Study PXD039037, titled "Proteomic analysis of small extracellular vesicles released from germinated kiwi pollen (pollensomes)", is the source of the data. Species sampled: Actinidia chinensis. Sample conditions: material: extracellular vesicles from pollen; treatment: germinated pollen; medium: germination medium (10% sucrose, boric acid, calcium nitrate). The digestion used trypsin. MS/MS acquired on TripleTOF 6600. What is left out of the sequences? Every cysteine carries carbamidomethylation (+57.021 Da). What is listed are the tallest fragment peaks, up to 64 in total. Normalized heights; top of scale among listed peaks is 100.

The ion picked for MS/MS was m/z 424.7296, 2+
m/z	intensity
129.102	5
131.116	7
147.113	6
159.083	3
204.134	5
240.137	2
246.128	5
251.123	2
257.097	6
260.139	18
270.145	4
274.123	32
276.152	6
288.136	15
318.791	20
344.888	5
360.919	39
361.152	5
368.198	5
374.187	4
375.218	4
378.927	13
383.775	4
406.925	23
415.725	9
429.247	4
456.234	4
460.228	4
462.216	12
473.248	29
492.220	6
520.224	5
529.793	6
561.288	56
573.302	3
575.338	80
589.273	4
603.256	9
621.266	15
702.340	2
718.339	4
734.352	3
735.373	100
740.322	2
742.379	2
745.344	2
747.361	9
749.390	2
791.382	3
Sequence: ICSIVEK, 0.99
PTMs: only the fixed ones
Chemical formula: C36H65N9O12S
Error: -3.2 ppm
Explained intensity: 43%
Precursor neutral mass: 847.445 Da
Matched peaks:
- 129.102: y1-H2O
- 147.113: y1
- 246.128: a2
- 274.123: b2
- 276.152: y2
- 361.152: b3
- 375.218: y3
- 415.725: p-H2O++
- 456.234: b4-H2O
- 573.302: b5
- 575.338: y5
- 702.340: b6
- 718.339: y6-NH3
- 735.373: y6